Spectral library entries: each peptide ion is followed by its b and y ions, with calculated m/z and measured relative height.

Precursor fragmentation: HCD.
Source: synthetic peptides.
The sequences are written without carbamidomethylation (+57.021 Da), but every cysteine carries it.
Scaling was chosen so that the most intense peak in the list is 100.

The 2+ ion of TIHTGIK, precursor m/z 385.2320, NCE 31
[147.113, 35%] y1+
[215.139, 12%] b2+
[260.197, 2%] y2+
[278.166, 59%] y5++
[317.218, 18%] y3+
[334.708, 13%] y6++
[352.198, 15%] b3+
[418.266, 35%] y4+
[510.267, 12%] b5+
[555.325, 100%] y5+
[668.409, 3%] y6+

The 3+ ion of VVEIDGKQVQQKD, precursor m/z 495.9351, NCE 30
[134.045, 9%] y1+
[199.144, 41%] b2+
[262.140, 20%] y2+
[328.187, 8%] b3+
[390.198, 7%] y3+
[437.243, 2%] y7++
[465.754, 19%] y8++
[518.257, 7%] y4+
[523.267, 36%] y9++
[579.809, 35%] y10++
[617.325, 8%] y5+
[644.331, 100%] y11++
[693.865, 41%] y12++
[745.384, 8%] y6+
[869.473, 2%] b8+
[873.479, 2%] y7+
[930.500, 11%] y8+
[1045.527, 14%] y9+
[1158.611, 4%] y10+

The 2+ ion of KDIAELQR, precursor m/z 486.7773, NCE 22
[175.119, 13%] y1+
[244.129, 26%] b2+
[303.178, 5%] y2+
[357.213, 22%] b3+
[365.216, 2%] y6++
[416.262, 17%] y3+
[428.250, 8%] b4+
[545.304, 19%] y4+
[557.293, 8%] b5+
[616.341, 42%] y5+
[670.377, 3%] b6+
[729.425, 46%] y6+
[798.436, 5%] b7+
[844.452, 100%] y7+

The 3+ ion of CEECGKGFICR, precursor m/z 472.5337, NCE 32
[175.119, 18%] y1+
[224.620, 2%] y3++
[290.081, 16%] b2+
[298.155, 1%] y4++
[335.150, 28%] y2+
[390.713, 6%] y6++
[419.123, 8%] b3+
[419.224, 13%] y7++
[448.234, 35%] y3+
[499.239, 45%] y8++
[563.760, 26%] y9++
[595.302, 19%] y4+
[628.282, 21%] y10++
[636.175, 1%] b5+
[652.324, 100%] y5+
[780.419, 7%] y6+
[837.440, 18%] y7+
[997.471, 3%] y8+

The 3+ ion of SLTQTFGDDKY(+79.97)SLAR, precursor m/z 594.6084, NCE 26
[175.119, 2%] y1+
[201.123, 21%] b2+
[302.171, 4%] b3+
[466.716, 8%] y7++
[552.740, 8%] y9++
[626.274, 18%] y10++
[676.798, 40%] y11++
[689.302, 3%] y5+
[740.827, 5%] y12++
[791.351, 100%] y13++
[932.424, 1%] y7+
[1104.472, 2%] y9+